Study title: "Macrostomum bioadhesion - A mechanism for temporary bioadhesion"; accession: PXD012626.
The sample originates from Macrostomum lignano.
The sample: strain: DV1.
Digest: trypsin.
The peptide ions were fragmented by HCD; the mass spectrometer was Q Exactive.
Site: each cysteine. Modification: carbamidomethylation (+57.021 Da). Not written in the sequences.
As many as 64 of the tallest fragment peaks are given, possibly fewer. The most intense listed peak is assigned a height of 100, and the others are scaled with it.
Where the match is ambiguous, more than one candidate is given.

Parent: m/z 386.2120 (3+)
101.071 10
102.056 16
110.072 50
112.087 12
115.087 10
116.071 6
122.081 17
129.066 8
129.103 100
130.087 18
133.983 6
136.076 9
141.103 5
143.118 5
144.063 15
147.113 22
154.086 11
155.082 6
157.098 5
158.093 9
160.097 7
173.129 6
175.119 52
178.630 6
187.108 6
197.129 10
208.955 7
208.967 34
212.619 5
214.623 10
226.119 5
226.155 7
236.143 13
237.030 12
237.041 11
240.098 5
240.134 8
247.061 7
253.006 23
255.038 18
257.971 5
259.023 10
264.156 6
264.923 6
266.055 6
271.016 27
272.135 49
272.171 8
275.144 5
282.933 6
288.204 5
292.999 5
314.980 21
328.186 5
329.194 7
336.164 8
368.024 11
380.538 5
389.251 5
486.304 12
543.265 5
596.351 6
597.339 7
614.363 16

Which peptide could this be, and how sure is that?
RRDDQPTIR [very strong, 99%]

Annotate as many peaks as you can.
101.071	imm(Q)
112.087	imm(R-NH3)
158.093	y1-NH3
175.119	y1
214.623	b3^2
272.135	b4^2
288.204	y2
336.164	b5^2
380.538	precursor-NH3^3
389.251	y3
486.304	y4
543.265	b4
596.351	y5-H2O
597.339	y5-NH3
614.363	y5

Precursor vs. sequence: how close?
m/z calculated: 386.2109. Resulting error: +2.9 ppm.

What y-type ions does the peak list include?
y1, y2, y3, y4 and y5.